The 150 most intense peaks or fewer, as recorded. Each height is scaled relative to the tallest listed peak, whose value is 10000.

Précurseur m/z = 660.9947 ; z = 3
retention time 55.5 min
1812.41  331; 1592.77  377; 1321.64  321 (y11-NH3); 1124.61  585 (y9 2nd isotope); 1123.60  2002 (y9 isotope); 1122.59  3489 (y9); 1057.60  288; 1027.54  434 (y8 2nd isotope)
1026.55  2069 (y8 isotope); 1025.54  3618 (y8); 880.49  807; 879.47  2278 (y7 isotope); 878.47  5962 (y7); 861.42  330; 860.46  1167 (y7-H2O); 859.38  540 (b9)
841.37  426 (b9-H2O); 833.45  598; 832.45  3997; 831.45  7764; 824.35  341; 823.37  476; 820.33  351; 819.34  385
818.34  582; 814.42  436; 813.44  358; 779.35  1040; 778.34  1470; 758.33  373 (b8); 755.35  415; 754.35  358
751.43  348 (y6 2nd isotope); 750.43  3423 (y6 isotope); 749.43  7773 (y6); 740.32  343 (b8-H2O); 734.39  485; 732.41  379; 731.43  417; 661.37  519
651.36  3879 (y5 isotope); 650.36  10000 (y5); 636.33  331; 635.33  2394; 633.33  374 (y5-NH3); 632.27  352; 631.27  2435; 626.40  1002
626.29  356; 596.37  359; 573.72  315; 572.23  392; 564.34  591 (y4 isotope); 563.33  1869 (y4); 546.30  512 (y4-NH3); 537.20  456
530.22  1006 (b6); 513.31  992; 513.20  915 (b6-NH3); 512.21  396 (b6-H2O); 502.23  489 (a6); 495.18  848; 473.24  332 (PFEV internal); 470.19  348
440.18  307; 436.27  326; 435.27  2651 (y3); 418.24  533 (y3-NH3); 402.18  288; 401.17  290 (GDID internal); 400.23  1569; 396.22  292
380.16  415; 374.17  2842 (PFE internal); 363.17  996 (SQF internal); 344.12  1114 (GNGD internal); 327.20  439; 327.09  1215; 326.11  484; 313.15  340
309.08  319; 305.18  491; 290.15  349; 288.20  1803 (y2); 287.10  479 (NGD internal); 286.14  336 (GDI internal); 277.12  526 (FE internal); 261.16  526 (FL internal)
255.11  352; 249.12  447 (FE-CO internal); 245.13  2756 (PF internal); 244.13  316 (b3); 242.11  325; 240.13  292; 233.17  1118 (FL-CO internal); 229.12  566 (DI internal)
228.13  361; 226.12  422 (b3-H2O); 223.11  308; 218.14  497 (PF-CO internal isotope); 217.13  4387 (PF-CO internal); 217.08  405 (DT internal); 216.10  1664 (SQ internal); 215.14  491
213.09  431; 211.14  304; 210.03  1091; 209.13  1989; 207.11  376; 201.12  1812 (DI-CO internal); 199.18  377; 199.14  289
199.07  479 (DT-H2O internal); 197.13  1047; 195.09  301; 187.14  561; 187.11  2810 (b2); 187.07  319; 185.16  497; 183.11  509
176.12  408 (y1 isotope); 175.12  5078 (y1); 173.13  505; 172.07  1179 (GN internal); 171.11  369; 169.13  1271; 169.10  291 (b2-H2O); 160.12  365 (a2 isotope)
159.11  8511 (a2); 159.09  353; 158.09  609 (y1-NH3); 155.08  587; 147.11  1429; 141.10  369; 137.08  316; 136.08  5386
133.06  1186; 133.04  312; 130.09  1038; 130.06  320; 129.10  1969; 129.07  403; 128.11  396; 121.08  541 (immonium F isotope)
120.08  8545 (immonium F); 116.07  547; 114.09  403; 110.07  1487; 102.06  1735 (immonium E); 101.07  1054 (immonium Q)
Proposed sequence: SVGNGDIDTPFEVSQFLR
Certainty: confident, 99%
Lower-ranked matches: n/a
PTMs: none
Elemental formula: C87H133N23O30
Theoretical neutral mass: 1979.9589 Da
Error: +1.7 ppm
Intensity explained: 62%
Cleavages seen: 13 of 17
Protein's organism: Homo sapiens
Precursor neutral mass: 1979.962 Da
Residues whose order the peaks leave open: S1-V2, N4-D6, I7-D8

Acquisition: Sample origin: Homo sapiens. The sample: material: ejaculated spermatozoa. Fragmentation method: HCD.